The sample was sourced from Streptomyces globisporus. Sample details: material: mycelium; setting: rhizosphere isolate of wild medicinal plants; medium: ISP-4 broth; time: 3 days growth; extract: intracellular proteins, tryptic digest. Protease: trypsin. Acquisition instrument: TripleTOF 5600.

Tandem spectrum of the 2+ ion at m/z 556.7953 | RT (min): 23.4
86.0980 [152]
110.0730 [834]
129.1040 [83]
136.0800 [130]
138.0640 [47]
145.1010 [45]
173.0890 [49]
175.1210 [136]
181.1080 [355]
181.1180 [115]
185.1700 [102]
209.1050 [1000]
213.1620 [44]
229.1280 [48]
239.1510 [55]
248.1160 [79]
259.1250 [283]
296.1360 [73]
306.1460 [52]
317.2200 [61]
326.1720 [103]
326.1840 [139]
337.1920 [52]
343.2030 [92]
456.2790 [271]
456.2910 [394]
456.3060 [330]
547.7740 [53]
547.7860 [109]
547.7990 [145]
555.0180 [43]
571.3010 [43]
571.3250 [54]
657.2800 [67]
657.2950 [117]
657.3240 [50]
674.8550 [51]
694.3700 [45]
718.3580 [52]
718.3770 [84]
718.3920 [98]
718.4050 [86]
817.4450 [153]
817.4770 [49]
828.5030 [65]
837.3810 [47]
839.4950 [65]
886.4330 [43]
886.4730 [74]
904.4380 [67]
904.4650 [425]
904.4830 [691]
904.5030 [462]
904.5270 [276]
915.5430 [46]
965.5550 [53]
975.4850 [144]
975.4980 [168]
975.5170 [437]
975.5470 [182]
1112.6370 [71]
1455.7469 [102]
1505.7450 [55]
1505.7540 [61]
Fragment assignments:
175.1210 → y1
343.2030 → y3
456.2910 → y4
571.3250 → y5
718.3920 → y6
817.4450 → y7
904.4830 → y8
975.5170 → y9
209.1050 → b2
296.1360 → b3
657.2950 → b6
229.1280 → y2-17
326.1840 → y3-17
886.4730 → y8-18
181.1080 → a2
547.7860 → prec-18(2+)
326.1720 → int. DLP
86.0980 → immonium L/I
110.0730 → immonium H
Suggested sequence: HASVFDLPAR
Reliability: almost certain
Chemical formula: C50H77N15O14; Precursor mass error: -1.3 ppm; Share of listed intensity explained: 51%; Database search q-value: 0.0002; Order not fixed by the main ion series: P8-A9